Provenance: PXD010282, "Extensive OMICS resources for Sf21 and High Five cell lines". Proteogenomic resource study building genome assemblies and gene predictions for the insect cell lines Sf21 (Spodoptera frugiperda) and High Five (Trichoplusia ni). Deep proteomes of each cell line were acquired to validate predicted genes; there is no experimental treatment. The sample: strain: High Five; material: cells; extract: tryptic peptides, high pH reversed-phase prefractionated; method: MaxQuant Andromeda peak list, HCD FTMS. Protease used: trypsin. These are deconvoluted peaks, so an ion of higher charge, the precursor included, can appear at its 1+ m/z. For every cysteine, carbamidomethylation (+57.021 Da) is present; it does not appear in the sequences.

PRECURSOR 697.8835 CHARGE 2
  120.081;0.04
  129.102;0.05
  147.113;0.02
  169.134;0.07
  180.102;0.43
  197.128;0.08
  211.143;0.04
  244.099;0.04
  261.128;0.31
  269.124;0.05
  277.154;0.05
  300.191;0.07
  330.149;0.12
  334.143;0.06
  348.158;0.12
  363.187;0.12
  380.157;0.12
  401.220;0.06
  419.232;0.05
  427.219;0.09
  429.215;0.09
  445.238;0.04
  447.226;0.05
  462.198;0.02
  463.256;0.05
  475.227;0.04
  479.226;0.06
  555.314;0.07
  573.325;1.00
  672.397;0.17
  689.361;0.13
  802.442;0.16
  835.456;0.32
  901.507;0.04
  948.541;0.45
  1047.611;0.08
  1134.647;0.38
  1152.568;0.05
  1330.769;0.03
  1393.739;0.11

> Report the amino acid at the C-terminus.
Lysine, symbol K.

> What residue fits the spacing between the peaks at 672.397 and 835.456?
The separation is 163.059, consistent with tyrosine (Y) at residue mass 163.063.

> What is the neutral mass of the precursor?
1393.752 Da, found by subtracting 1.00728 from the m/z and multiplying the difference by 2.

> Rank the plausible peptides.
LM(ox)SVIYVPLTDK
Match probability: 0.99

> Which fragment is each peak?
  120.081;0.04 n/a
  129.102;0.05 y1-H2O
  147.113;0.02 y1
  169.134;0.07 n/a
  180.102;0.43 n/a
  197.128;0.08 b2-CH4SO
  211.143;0.04 int. PL
  244.099;0.04 n/a
  261.128;0.31 b2
  269.124;0.05 n/a
  277.154;0.05 int. IY
  300.191;0.07 int. SVI
  330.149;0.12 b3-H2O
  334.143;0.06 int. M(ox)SV
  348.158;0.12 b3
  363.187;0.12 y3
  380.157;0.12 n/a
  401.220;0.06 n/a
  419.232;0.05 a4
  427.219;0.09 int. PLTD
  429.215;0.09 b4-H2O
  445.238;0.04 n/a
  447.226;0.05 b4
  462.198;0.02 n/a
  463.256;0.05 int. SVIY
  475.227;0.04 n/a
  479.226;0.06 n/a
  555.314;0.07 y5-H2O
  573.325;1.00 y5
  672.397;0.17 y6
  689.361;0.13 parent-NH3++
  802.442;0.16 n/a
  835.456;0.32 y7
  901.507;0.04 n/a
  948.541;0.45 y8
  1047.611;0.08 y9
  1134.647;0.38 y10
  1152.568;0.05 n/a
  1330.769;0.03 n/a
  1393.739;0.11 n/a

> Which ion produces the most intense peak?
The signal at m/z 573.325 corresponds to y5, namely the last 5 residues (PLTDK), charge 1+.

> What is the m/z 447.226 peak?
That peak, m/z 447.226, is b4: the first 4 residues (LMSV), charge 1+.